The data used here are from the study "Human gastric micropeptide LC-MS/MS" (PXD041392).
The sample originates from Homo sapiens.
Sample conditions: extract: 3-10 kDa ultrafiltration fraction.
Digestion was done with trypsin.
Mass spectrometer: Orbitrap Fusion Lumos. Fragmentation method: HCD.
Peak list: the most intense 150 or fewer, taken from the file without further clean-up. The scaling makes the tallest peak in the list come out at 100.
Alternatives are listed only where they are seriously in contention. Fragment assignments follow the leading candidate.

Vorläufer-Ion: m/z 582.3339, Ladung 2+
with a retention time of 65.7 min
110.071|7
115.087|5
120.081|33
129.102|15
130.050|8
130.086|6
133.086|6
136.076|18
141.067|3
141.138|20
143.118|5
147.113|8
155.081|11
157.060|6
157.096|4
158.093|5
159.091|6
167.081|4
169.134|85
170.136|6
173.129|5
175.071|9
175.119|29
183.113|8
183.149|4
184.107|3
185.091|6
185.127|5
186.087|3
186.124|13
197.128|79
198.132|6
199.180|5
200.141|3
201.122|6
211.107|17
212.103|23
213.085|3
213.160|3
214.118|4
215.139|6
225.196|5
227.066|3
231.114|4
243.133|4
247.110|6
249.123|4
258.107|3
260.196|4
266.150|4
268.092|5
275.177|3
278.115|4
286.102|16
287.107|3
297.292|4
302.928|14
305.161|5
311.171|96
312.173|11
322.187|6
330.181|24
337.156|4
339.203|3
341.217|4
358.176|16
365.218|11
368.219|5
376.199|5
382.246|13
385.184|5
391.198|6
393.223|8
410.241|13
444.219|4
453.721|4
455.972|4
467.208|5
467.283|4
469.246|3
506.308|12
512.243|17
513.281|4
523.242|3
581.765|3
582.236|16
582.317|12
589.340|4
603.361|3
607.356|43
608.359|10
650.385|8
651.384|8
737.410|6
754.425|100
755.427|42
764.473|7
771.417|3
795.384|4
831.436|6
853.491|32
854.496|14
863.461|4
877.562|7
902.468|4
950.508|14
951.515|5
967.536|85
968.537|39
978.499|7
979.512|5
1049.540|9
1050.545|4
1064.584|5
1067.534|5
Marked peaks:
175.119 y1 +R
322.187 y2 +F
393.223 y3 +A
506.308 y4 +L
607.356 y5 +T
754.425 y6 +F
853.491 y7 +V
967.536 y8 +N
197.128 b2 +[Delta:H(2)C(2)]-VA
311.171 b3 +N
410.241 b4 +V
158.093 y1-NH3
305.161 y2-NH3
376.199 y3-NH3
589.340 y5-H2O
950.508 y8-NH3
169.134 a2
382.246 a4
185.127 int. LA
186.087 int. AN
186.124 int. NV-CO
214.118 int. NV
215.139 int. TL
231.114 int. FT-H2O
249.123 int. FT
120.081 imm. F
170.136 a2 13C
198.132 b2 13C
312.173 b3 13C
608.359 y5 13C
755.427 y6 13C
854.496 y7 13C
951.515 y8-NH3 13C
968.537 y8 13C
Proposed sequence: [Delta:H(2)C(2)]-VANVFTLAFR [80%]